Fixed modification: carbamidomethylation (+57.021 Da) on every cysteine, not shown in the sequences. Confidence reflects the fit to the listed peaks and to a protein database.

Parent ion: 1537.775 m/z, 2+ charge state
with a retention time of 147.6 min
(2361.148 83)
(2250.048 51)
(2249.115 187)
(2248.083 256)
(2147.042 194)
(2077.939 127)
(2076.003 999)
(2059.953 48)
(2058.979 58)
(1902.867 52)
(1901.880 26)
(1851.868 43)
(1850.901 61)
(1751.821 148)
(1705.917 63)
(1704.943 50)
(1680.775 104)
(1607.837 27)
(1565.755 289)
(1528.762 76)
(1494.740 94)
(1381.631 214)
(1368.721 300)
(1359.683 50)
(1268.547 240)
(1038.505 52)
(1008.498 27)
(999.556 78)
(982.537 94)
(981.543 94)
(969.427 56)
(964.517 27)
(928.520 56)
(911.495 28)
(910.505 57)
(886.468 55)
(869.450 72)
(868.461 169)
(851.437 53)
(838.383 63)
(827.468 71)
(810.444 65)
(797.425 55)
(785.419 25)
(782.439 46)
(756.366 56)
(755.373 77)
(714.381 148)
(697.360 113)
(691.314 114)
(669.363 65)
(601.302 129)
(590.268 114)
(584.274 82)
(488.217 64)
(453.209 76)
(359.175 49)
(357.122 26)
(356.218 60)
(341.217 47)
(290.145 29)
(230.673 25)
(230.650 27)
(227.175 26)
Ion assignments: y(2) +DR (290.15), y(3) +Y (453.21), y(4) +H (590.27), y(5) +T (691.31), y(6) +F (838.38), y(7) +M (969.43), y(10) +GNQ (1268.55), y(11) +L (1381.63), y(13) +AI (1565.76), y(14) +D (1680.78), y(15) +A (1751.82), y(16) +V (1850.90), y(18) +PQ (2076.00), y(18)^2 (1038.51), y(19) +A (2147.04), y(20) +T (2248.08), y(21) +L (2361.15), b(2) +LL (227.18), b(3) +E (356.22), b(5) +MN (601.30), b(6) +L (714.38), b(7) +L (827.47), b(8) +T (928.52), b(9) +A (999.56), y(18)-NH3 (2058.98), b(5)-NH3 (584.27), b(6)-NH3 (697.36), b(7)-NH3 (810.44), b(8)-H2O (910.51), b(8)-NH3 (911.50), b(9)-H2O (981.54), b(9)-NH3 (982.54), precursor-H2O^2 (1528.76), int NLL (341.22), int MNL (359.18), int LEMN (488.22)
Leading candidate: LLEMNLLTAPQVADAILGNQMFTHYDR (secure, 99%)
Chemical formula: C136H216N36O41S2
Monoisotopic mass: 3073.5365 Da
Intensity explained: 70%
Backbone bonds with an ion: 19 of 26
Species: Nematostella vectensis
Order not shown by the fragments: M4-N5, P10-Q11, A15-I16, G18-Q20, D26-R27

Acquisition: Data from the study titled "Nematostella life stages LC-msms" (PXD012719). Species: Nematostella vectensis. Protein cleavage by trypsin. Instrument: Q Exactive, HCD.